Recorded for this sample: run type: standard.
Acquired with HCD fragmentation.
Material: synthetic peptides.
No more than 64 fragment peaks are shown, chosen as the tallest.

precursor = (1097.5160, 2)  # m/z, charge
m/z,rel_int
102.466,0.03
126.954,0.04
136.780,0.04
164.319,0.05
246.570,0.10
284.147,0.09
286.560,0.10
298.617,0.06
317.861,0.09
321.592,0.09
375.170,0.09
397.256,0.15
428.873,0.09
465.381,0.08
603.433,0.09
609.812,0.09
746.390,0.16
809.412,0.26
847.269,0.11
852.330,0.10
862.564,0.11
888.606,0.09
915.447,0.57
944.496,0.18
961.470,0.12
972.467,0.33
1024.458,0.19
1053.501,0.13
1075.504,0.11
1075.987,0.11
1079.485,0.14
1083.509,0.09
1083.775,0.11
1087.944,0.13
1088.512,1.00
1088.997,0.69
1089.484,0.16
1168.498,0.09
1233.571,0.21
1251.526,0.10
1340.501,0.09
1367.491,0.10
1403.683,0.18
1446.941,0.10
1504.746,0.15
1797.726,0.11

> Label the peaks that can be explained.
- 397.256: y3
- 746.390: y6
- 809.412: y14++
- 915.447: y16++
- 944.496: y8
- 961.470: b9
- 972.467: y17++
- 1024.458: b18++
- 1088.512: precursor-H2O++
- 1088.997: precursor-NH3++
- 1233.571: y10
- 1403.683: y12
- 1504.746: y13

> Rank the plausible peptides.
* SYNPDLTGLC[+57.0215]EPTPHDHIK	firm, 99%

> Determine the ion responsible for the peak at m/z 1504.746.
The peak at m/z 1504.746 is assigned to y13, which represents the last 13 residues (TGLCEPTPHDHIK), charge 1+.

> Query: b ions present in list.
b9 and b18.

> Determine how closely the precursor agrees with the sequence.
The deviation from the calculated m/z of 1097.5153 is +0.6 ppm.